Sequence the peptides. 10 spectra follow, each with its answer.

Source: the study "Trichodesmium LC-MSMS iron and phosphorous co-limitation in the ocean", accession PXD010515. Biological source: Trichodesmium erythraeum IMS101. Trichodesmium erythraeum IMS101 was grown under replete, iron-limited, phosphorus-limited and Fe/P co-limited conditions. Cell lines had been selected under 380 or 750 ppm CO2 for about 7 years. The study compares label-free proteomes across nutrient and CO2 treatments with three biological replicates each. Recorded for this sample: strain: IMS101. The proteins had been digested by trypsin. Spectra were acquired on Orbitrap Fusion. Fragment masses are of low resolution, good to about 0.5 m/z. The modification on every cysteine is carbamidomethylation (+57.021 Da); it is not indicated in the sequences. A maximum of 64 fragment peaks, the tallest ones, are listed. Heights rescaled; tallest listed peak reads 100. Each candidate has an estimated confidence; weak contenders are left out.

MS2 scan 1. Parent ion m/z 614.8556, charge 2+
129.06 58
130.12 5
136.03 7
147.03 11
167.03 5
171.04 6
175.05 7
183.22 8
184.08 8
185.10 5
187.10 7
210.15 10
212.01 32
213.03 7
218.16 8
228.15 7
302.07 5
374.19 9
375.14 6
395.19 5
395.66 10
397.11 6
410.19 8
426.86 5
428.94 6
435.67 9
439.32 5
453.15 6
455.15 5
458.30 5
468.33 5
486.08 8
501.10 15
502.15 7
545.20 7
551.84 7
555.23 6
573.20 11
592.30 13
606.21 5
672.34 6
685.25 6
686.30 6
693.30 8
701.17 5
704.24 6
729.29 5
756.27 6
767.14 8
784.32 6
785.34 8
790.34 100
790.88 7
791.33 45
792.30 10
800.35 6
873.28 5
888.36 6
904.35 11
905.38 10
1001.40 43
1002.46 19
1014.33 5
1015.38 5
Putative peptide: KVPNPTAFGVAK
Reliability: 99%
Chemical formula: C57H93N15O15; Mass error: -0.7 ppm; Bond coverage: 8 of 11; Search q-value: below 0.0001; Species: Trichodesmium erythraeum; Measured neutral mass: 1227.697 Da; Order taken from the database: K1-V2, A7-F8, G9-V10
Annotated peaks: y1-H2O 129.06; y1 147.03; b2-H2O 210.15; y2 218.16; b2 228.15; y4 374.19; y8 2+ 395.66; b4 439.32; y10 2+ 501.10; y6 592.30; y7 693.30; y8 790.34; y9 904.35; y10 1001.40; y10 13C 1002.46

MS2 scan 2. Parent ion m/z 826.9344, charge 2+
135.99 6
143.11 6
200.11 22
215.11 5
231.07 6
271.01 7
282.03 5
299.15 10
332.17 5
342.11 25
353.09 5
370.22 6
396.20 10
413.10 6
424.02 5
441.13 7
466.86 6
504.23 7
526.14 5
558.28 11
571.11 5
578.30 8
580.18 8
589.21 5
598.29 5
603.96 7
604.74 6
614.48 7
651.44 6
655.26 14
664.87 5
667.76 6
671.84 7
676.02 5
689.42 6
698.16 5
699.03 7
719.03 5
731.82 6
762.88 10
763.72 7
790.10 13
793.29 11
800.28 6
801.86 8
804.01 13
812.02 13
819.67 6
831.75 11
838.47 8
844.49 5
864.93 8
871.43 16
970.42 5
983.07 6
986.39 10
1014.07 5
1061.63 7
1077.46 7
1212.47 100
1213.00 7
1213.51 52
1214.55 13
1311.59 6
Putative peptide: AAAQVPEDALEGVGGLR
Reliability: 90%
Chemical formula: C70H117N21O25; Mass error: +0.8 ppm; Bond coverage: 6 of 16; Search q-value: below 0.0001; Species: Trichodesmium erythraeum; Measured neutral mass: 1651.854 Da; Order taken from the database: A3-Q4, P6-E7, A9-E11, G12-R17
Annotated peaks: b2 143.11; y2-NH3 271.01; b4 342.11; a5 413.10; b5 441.13; y6 558.28; y9 871.43; y10 986.39; b11-H2O 1077.46; y12 1212.47; y13 1311.59

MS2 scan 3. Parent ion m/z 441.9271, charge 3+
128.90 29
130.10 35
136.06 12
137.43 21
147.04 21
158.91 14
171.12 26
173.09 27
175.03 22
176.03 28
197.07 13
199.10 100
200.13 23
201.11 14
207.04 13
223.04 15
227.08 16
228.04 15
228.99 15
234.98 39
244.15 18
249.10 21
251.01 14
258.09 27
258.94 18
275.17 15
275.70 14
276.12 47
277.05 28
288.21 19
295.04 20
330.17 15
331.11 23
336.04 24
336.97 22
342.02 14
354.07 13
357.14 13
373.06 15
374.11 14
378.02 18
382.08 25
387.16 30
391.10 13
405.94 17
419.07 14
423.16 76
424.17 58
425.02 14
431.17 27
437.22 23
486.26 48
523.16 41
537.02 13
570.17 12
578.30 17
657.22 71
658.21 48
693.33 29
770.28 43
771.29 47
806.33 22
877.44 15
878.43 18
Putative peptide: FTVVAIDFGVKK
Reliability: 90%
Chemical formula: C64H102N14O16; Mass error: -0.3 ppm; Bond coverage: 8 of 11; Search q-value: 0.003; Species: Trichodesmium erythraeum; Measured neutral mass: 1322.759 Da; Order taken from the database: F1-T2, G9-V10
Annotated peaks: y1 147.04; b2 249.10; y2 275.17; b3-H2O 330.17; y4 431.17; y5 578.30; y6 693.33; y7 806.33; y8 877.44

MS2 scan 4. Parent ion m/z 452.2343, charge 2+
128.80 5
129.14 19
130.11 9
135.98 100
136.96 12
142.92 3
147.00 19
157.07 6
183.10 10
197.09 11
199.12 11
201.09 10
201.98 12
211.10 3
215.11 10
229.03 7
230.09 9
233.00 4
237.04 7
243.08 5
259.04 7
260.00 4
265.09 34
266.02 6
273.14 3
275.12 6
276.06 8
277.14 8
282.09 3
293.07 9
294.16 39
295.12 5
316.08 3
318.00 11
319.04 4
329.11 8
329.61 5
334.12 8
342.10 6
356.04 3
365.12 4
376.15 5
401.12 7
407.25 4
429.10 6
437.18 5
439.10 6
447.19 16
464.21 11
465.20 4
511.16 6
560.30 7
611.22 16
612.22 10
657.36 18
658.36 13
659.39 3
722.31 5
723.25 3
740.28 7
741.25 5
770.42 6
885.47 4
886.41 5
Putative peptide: YEFGIFK
Reliability: 99%
Chemical formula: C46H62N8O11; Mass error: +0.3 ppm; Bond coverage: 6 of 6; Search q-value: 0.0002; Species: Trichodesmium erythraeum; Measured neutral mass: 902.454 Da; Order taken from the database: none
Annotated peaks: y1 147.00; a2 265.09; b2-H2O 275.12; y2-H2O 276.06; b2 293.07; y2 294.16; y3 407.25; y4-NH3 447.19; y4 464.21; y4 13C 465.20; y5 611.22; y6-H2O 722.31; y6 740.28

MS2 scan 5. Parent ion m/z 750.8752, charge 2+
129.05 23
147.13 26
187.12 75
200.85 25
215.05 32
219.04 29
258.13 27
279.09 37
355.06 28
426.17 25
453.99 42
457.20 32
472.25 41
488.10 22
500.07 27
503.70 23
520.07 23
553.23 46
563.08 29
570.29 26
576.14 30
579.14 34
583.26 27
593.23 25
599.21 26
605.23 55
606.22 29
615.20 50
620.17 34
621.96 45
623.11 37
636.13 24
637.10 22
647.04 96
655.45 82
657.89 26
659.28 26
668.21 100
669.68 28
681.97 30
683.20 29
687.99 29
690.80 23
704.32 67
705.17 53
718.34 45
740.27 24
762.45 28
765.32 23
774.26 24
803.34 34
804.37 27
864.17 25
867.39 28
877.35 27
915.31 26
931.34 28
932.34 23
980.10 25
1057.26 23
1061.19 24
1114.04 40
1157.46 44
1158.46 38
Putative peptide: DVEPEQVVDTIEK
Reliability: 99%
Chemical formula: C64H105N15O26; Mass error: +0.2 ppm; Bond coverage: 7 of 12; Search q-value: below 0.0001; Species: Trichodesmium erythraeum; Measured neutral mass: 1499.736 Da; Order taken from the database: D1-V2, P4-E5, D9-E12
Annotated peaks: y1-H2O 129.05; y1 147.13; a2 187.12; b2 215.05; y2-H2O 258.13; b5 or y10-H2O 2+ 570.29; y10 2+ 579.14; y5 605.23; y5 13C 606.22; y6 704.32; y7 803.34; y8 931.34; y10 1157.46; y10 13C 1158.46

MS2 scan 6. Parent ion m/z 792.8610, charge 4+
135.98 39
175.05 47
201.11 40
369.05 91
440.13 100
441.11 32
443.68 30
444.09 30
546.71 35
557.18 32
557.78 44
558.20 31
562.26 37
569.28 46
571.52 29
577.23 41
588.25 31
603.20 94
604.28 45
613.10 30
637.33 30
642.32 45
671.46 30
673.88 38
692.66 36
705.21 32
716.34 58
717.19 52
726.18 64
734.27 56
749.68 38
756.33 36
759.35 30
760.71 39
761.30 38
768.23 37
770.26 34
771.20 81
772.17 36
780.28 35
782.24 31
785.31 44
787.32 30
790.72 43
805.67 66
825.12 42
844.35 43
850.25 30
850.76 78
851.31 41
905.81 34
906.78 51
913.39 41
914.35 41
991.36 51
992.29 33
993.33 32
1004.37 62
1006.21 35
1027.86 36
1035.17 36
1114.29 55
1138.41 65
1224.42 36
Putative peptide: GDGDVIKDLAENIEYSDDNTCQLYAGHR
Reliability: 90%
Chemical formula: C132H202N38O51S; Mass error: +1.5 ppm; Bond coverage: 11 of 27; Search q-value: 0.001; Species: Trichodesmium erythraeum; Measured neutral mass: 3167.415 Da; Order taken from the database: G1-V5, K7-L9, A10-E14, Y15-T20, G26-H27
Annotated peaks: Y immonium 135.98; y1 175.05; y3 369.05; y4 440.13; y4 13C 441.11; b5 444.09; b6 557.18; y5 603.20; y5 13C 604.28; y6 716.34; y7 844.35; y14 2+ 850.76; b9 913.39; y8 1004.37

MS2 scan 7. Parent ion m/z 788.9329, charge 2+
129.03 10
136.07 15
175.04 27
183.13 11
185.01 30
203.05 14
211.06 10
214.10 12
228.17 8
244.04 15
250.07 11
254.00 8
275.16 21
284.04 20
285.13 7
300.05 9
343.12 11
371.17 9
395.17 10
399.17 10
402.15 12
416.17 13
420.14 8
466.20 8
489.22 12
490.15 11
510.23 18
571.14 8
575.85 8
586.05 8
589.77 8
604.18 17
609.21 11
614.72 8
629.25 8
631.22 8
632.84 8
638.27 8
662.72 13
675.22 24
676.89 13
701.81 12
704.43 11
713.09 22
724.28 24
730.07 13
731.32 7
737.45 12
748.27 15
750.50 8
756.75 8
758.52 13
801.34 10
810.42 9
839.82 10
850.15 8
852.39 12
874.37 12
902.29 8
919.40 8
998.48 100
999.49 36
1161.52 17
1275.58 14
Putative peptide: TTVNYPILADVDKK
Reliability: 99%
Chemical formula: C71H117N17O23; Mass error: +0.3 ppm; Bond coverage: 8 of 13; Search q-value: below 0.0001; Species: Trichodesmium erythraeum; Measured neutral mass: 1575.851 Da; Order taken from the database: P6-L8, V11-D12
Annotated peaks: y1-H2O 129.03; Y immonium 136.07; a2 175.04; b2-H2O 185.01; b2 203.05; y2 275.16; b3-H2O 284.04; b4-NH3 399.17; b4 416.17; y4 489.22; y5 604.18; y11-H2O 2+ 629.25; y11 2+ 638.27; y6 675.22; a8 874.37; b8 902.29; y9 998.48; y9 13C 999.49; y10 1161.52; y11 1275.58

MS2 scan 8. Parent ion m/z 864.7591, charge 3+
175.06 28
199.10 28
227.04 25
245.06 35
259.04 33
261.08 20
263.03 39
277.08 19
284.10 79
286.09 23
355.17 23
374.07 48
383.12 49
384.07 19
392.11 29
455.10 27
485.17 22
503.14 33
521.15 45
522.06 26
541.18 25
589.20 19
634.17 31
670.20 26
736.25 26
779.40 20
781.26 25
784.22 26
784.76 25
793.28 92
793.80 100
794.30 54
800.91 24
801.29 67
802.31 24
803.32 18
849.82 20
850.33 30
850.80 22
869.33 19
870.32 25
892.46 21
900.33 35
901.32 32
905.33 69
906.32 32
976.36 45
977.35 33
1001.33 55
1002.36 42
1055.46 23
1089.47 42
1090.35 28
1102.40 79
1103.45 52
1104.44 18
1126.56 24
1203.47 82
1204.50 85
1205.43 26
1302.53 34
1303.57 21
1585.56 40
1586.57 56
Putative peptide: FDEEFLILPGEVTTTVMETHQR
Reliability: 99%
Chemical formula: C115H178N28O38S; Mass error: -0.9 ppm; Bond coverage: 15 of 21; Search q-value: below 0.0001; Species: Trichodesmium erythraeum; Measured neutral mass: 2591.255 Da; Order taken from the database: F1-D2, F5-L6, P9-E11, T19-Q21
Annotated peaks: y1 175.06; b4 2+ 261.08; b2 263.03; y2-NH3 286.09; b3-H2O 374.07; b3 392.11; b4 521.15; y4 541.18; y5 670.20; b6 781.26; y6-NH3 or y14-H2O 2+ 784.22; y14 2+ 793.80; y6 801.29; y6 13C 802.31; y15 2+ 850.33; y7 900.33; y8 1001.33; y8 13C 1002.36; y9 1102.40; y9 13C 1103.45; y10 1203.47; y11 1302.53; y11 13C 1303.57; y14 1585.56

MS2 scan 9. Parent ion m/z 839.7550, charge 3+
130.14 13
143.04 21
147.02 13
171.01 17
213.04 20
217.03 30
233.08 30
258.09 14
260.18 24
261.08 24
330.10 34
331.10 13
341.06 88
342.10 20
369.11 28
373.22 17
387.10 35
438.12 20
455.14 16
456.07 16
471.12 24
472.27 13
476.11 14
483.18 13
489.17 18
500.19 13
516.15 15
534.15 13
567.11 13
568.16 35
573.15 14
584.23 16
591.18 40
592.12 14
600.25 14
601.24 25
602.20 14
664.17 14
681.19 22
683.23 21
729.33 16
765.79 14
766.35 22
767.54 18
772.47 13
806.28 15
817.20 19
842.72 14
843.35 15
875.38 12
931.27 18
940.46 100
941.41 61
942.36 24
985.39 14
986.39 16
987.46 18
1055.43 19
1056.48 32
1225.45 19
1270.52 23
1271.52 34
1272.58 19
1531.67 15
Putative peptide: GISEIFPDQPYSQDPNENLILK
Reliability: 99%
Chemical formula: C113H173N27O38; Mass error: -0.1 ppm; Bond coverage: 14 of 21; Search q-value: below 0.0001; Species: Trichodesmium erythraeum; Measured neutral mass: 2516.243 Da; Order taken from the database: G1-I2, F6-Q9, P10-Y11, S12-Q13, N18-L19
Annotated peaks: a2 143.04; y1 147.02; b2 171.01; b3 258.09; y2 260.18; b4-H2O 369.11; y3 373.22; b4 387.10; b5 500.19; y5 600.25; y6 729.33; y13 2+ 766.35; y7 843.35; y8 940.46; y8 13C 941.41; b9 987.46; y9 1055.43; a10 1056.48; y11 1270.52

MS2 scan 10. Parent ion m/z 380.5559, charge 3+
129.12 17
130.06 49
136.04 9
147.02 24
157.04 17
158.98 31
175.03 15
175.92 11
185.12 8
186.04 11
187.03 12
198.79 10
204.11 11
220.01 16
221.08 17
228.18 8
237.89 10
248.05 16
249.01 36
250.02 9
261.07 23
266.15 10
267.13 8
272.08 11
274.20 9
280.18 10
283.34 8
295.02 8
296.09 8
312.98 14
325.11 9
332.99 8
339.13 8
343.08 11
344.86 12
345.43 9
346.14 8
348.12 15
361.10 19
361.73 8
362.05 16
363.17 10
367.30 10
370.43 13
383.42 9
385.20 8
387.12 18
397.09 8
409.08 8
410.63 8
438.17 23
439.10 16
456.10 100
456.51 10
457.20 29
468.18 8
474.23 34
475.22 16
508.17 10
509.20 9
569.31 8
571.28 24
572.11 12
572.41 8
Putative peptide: RPSDIPSLVR
Reliability: 99%
Chemical formula: C49H86N16O15; Mass error: +0.0 ppm; Bond coverage: 6 of 9; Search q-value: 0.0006; Species: Trichodesmium erythraeum; Measured neutral mass: 1138.646 Da; Order taken from the database: R1-D4
Annotated peaks: y1-H2O 157.04; y1 175.03; y2 274.20; y3 387.12; b4-H2O 438.17; b4 456.10; y4 474.23; b5 569.31; y5 571.28; y5 13C 572.11